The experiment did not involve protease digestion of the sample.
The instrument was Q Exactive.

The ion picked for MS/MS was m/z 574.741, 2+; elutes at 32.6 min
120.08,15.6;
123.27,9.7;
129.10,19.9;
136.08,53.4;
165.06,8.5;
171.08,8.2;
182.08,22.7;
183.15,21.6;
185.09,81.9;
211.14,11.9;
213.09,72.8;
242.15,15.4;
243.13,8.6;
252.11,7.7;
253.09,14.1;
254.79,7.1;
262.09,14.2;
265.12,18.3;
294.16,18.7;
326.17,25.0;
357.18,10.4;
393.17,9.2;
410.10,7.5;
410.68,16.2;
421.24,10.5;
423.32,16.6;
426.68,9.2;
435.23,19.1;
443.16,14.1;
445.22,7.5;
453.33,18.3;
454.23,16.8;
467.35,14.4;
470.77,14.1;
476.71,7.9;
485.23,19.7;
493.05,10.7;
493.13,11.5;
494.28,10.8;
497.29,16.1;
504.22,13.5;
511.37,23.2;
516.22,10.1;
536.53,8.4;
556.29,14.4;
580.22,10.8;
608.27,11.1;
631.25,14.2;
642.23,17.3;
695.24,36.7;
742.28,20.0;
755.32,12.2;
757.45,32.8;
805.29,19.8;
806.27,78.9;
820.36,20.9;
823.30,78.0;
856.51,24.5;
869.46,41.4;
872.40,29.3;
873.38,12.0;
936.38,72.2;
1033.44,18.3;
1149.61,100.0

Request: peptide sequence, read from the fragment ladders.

The precursor's neutral mass is 1147.467 Da, given m/z 574.741 and charge 2+.

Start at 19.018 (water plus a proton) and follow the y series from the C-terminus:
y1 182.08: +163.06 = Y
y3 443.16: +261.08 = possibly M(+15.99) + N (order not shown)
y4 580.22: +137.06 = H
y5 695.24: +115.02 = D
y6 823.30: +128.06 = Q
y7 936.38: +113.08 = L/I
y8 1033.44: +97.06 = P
From the last y ion up to MH+: 115.03 = D

b ladder, starting at 1.007 for a proton, read from the N-terminus:
b2 213.09: +212.08 = possibly D + P (order not shown)
b3 326.17: +113.08 = L/I
b4 454.23: +128.06 = Q
b ion 820.36: +366.13 = an unassigned stretch
Remaining mass between the last b ion and MH+ - H2O: 310.10 = possibly M(+15.99) + Y (order not shown)

b 820.36 plus y 443.16 differs from the neutral mass plus two protons by 114.04 = N
b 820.36 plus y 182.08 differs from the neutral mass plus two protons by 147.04 = M(+15.99)

Peptide: DPLQDHNM[Oxidation]Y | calculated mass: 1147.460 Da. These steps cannot tell L from I.

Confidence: almost certain
Labelled peaks: a2 185.09 | y6-NH3 806.27 | y6 823.30 | b2 213.09 | y7 936.38 | immonium Y 136.08 | y5 695.24 | b3 326.17 | y1 182.08 | internal-PL-CO 183.15 | b7 820.36 | y6-H2O 805.29 | y2-CH4SO 265.12 | y8 1033.44 | b4 454.23 | b7²⁺ 410.68 | internal-LQ 242.15 | y5-CH4SO 631.25 | internal-NM[Oxidation] 262.09 | internal-DH 253.09 | y3 443.16 | internal-PL 211.14 | y4 580.22 | internal-LQD 357.18 | y4-CH4SO 516.22 | internal-HN 252.11